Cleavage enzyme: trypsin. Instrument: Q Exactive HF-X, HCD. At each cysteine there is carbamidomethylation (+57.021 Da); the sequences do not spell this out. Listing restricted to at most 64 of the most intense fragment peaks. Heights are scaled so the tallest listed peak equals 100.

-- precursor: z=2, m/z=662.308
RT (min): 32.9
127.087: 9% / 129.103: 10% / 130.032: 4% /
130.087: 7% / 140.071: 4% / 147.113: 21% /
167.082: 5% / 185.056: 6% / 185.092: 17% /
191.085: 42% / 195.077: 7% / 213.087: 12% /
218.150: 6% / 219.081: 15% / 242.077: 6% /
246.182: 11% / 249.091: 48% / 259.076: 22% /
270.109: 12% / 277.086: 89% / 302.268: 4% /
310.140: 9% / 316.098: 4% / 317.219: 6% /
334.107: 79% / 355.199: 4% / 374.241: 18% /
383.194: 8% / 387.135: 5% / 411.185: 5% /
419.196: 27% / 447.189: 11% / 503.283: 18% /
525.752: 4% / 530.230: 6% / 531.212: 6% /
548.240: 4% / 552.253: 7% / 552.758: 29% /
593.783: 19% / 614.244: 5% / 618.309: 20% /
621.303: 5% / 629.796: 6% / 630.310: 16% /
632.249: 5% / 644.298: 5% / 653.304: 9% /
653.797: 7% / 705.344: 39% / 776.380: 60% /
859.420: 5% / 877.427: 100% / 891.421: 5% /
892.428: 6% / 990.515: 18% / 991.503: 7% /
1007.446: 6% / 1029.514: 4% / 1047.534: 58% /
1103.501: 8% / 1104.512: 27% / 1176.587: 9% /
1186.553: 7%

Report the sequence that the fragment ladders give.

For the precursor at m/z 662.308 in charge state 2+, the neutral mass is 1322.601 Da.

y series from the C-terminal end, starting value H2O + H+ (19.018):
y1 147.113: +128.095 = K
y2 246.182: +99.069 = V
y3 317.219: +71.037 = A
y4 374.241: +57.022 = G
y5 503.283: +129.042 = E
y6 618.309: +115.026 = D
y7 705.344: +87.035 = S
y8 776.380: +71.036 = A
y9 877.427: +101.047 = T
y10 990.515: +113.088 = L/I
y11 1047.534: +57.019 = G
y12 1176.587: +129.053 = E
MH+ - last y ion: 147.02 = M(+15.99)

Series: b; read from: N-terminus; start: a proton (1.007):
b2 277.086: +276.079 = a gap that may be E + M(+15.99) (this step gives no order)
b3 334.107: +57.021 = G
b4 447.189: +113.082 = L/I
b5 548.240: +101.051 = T

M[Oxidation]EGLTASDEGAVK matches; calculated mass 1322.602 Da. The masses do not tell L from I, so that choice is not read from the ladders.

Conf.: near certain, 99%
Peak labels:
y1: 147.113
y2: 246.182
y3: 317.219
y4: 374.241
y5: 503.283
y6: 618.309
y7: 705.344
y8: 776.380
y9: 877.427
y10: 990.515
y11: 1047.534
y12: 1176.587
b2: 277.086
b3: 334.107
b4: 447.189
b5: 548.240
y1-H2O: 129.103
y1-NH3: 130.087
y9-H2O: 859.420
y11-H2O: 1029.514
b2-CH4SO: 213.087
b2-H2O: 259.076
b3-CH4SO: 270.109
b3-H2O: 316.098
b4-CH4SO: 383.194
b5-H2O: 530.230
a2: 249.091
a4: 419.196
prec-CH4SO++: 630.310
prec-H2O++: 653.304
prec-NH3++: 653.797